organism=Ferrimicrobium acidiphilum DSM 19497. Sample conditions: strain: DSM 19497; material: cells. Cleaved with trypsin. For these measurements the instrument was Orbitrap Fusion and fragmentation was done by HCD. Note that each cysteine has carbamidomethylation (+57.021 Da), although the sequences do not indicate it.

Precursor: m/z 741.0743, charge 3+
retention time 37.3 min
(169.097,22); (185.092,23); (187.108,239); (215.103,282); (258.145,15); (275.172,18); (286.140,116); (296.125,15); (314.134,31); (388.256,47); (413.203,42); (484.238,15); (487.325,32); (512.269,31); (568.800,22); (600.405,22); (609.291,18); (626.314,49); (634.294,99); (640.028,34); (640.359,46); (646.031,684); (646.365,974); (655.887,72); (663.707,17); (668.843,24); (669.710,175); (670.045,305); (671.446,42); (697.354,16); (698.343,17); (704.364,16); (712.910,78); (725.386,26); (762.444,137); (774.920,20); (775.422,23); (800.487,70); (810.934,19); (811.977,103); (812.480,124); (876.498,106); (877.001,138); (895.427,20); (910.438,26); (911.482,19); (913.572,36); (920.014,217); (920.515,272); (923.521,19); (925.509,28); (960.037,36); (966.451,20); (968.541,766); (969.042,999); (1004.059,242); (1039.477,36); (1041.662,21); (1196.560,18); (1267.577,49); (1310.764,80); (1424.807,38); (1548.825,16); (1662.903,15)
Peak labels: y2 +QK = 275.172, y3 +L = 388.256, y4 +V = 487.325, y5 +L = 600.405, y6 +A = 671.446, y7 +E = 800.487, y8 +I = 913.572, y9 +K = 1041.662, y12 +PGD = 1310.764, y12^2 = 655.887, y13 +N = 1424.807, y13^2 = 712.910, y14^2 +V = 762.444, y15^2 +V = 811.977, y16^2 +E = 876.498, y17^2 +S = 920.014, y18^2 +P = 968.541, y18^3 = 646.031, y19^2 +A = 1004.059, y19^3 = 669.710, b2 +DV = 215.103, b3 +A = 286.140, y18-NH3^2 = 960.037, a2 = 187.108, a3 = 258.145, internal-PSE-H2O = 296.125, internal-PSE = 314.134, internal-PSEV = 413.203, internal-PSEVV = 512.269, internal-PSEVVN = 626.314, y18^3 13C = 646.365, y19^3 13C = 670.045, y15^2 13C = 812.480, y16^2 13C = 877.001, y17^2 13C = 920.515, y18^2 13C = 969.042
Matches:
1. DVAPSEVVNPGDKIEALVLQK (firm, 99%)
Modifications: none; Chemical formula: C98H165N25O33; Monoisotopic mass: 2220.2002 Da; Matched intensity: 90%; Cleavages seen: 16 of 20; Species: Ferrimicrobium acidiphilum; Order not shown by the fragments: D1-V2, P10-D12, Q20-K21